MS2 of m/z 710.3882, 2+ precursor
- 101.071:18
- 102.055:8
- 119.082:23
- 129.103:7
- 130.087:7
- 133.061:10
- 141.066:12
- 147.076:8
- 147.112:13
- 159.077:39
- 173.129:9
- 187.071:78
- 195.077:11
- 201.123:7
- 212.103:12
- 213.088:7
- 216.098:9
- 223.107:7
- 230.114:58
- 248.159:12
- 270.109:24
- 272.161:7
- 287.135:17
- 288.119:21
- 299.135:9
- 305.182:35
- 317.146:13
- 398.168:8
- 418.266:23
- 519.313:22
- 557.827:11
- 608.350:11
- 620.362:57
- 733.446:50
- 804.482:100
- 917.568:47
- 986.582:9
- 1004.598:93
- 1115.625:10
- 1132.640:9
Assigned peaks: 147.112 (y_1 +K), 248.159 (y_2 +T), 305.182 (y_3 +G), 418.266 (y_4 +L), 519.313 (y_5 +T), 620.362 (y_6 +T), 733.446 (y_7 +I), 804.482 (y_8 +A), 917.568 (y_9 +L), 1004.598 (y_10 +S), 187.071 (b_2 +GE), 288.119 (b_3 +T), 129.103 (y_1-18), 130.087 (y_1-17), 986.582 (y_10-18), 1115.625 (y_11-17), 557.827 (y_11-18^2+), 608.350 (y_12-18^2+), 270.109 (b_3-18), 398.168 (b_4-18), 159.077 (a_2), 173.129 (int(SL-28)), 201.123 (int(SL)), 212.103 (int(TQ-18)), 216.098 (int(QS)), 230.114 (int(TQ)), 272.161 (int(SLA)), 299.135 (int(TQS-18)), 317.146 (int(TQS)), 101.071 (Imm-Q), 102.055 (Imm-E)
Possible identities:
1) GETQSLAITTLGTK	0.99
PTMs: none
Elemental formula: C60H106N16O23
Matched intensity: 89%
Backbone bonds with an ion: 12 of 13
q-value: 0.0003
Neutral mass: 1418.762 Da
Residues the ladder does not order: G1-E2

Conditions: The peptides come from proteins digested with trypsin. Fragment spectra were generated by HCD and measured on Q Exactive HF.